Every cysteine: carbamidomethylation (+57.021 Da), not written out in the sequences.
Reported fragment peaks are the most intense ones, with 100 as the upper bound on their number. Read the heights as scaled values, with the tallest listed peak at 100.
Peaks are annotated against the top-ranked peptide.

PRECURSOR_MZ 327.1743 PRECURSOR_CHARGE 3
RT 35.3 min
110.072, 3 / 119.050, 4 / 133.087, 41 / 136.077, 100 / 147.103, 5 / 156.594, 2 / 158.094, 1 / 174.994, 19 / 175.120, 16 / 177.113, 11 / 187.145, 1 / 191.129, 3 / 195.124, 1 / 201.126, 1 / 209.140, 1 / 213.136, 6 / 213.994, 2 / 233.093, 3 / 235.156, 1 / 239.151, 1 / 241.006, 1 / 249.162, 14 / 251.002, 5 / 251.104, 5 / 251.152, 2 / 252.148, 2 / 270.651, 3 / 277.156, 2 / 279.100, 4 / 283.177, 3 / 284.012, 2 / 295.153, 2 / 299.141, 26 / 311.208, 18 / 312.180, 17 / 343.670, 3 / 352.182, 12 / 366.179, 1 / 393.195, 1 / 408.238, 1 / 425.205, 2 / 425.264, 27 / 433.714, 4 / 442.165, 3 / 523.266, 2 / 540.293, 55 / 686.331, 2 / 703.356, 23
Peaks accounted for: y1 +R 175.12; y2 +H 312.18; y2++ 156.59; y3 +I 425.26; y3++ 213.14; y4 +D 540.29; y4++ 270.65; y5 +Y 703.36; y5++ 352.18; y6++ +Y 433.71; b2 +LY 277.16; y1-NH3 158.09; y2-NH3 295.15; y3-NH3 408.24; y4-NH3 523.27; y5-NH3 686.33; y5-NH3++ 343.67; y6-NH3++ 425.21; a2 249.16; int YD-CO 251.10; int IH 251.15; int YD 279.10; int DIH 366.18; int YYD 442.17; imm(H) 110.07; imm(Y) 136.08
Leading candidate: LYYDIHR [very strong, 99%]
PTMs: none
Protein: Dedicator of cytokinesis protein 10 (DOCK10, Q96BY6)
Species: Homo sapiens
Measured neutral mass: 978.501 Da

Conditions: Origin (species): Homo sapiens. The method of fragmentation was HCD.